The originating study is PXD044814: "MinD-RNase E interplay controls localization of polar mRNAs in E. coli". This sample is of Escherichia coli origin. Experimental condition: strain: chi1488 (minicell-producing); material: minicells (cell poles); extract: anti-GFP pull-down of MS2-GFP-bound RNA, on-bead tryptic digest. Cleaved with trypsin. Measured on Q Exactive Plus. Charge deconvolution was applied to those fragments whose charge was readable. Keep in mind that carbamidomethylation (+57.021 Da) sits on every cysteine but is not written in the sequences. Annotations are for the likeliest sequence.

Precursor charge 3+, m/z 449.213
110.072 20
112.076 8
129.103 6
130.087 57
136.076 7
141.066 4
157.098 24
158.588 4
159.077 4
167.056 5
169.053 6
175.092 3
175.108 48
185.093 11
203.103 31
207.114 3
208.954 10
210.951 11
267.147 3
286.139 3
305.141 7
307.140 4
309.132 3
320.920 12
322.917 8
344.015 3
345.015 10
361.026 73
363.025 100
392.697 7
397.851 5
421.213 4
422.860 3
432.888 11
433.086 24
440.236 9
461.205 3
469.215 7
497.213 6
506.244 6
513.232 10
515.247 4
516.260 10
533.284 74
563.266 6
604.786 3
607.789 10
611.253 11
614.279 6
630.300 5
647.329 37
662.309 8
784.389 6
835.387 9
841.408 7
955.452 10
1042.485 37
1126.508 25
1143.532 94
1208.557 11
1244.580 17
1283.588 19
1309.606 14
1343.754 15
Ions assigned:
533.284	y4
267.147	y4++
647.329	y5
784.389	y6
392.697	y6++
841.408	y7
955.452	y8
1042.485	y9
1143.532	y10
1244.580	y11
203.103	b2
516.260	y4-NH3
630.300	y5-NH3
513.232	y9-NH3++
1126.508	y10-NH3
563.266	y10-H2O++
614.279	y11-NH3++
185.093	b2-H2O
286.139	b3-H2O
175.108	a2
309.132	int. NGH
110.072	imm(H)
Best candidate: TTTSNGHNPFRN (secure)
PTMs: none
Molecular formula: C55H84N20O20
Theoretical neutral mass: 1344.6171 Da
Explained intensity: 46%
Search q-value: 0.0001
Source protein: Outer membrane protein TolC (tolC, P02930)
Position in protein: 482-493
Neutral mass: 1344.617 Da
Order not fixed by the main ion series: P9-N12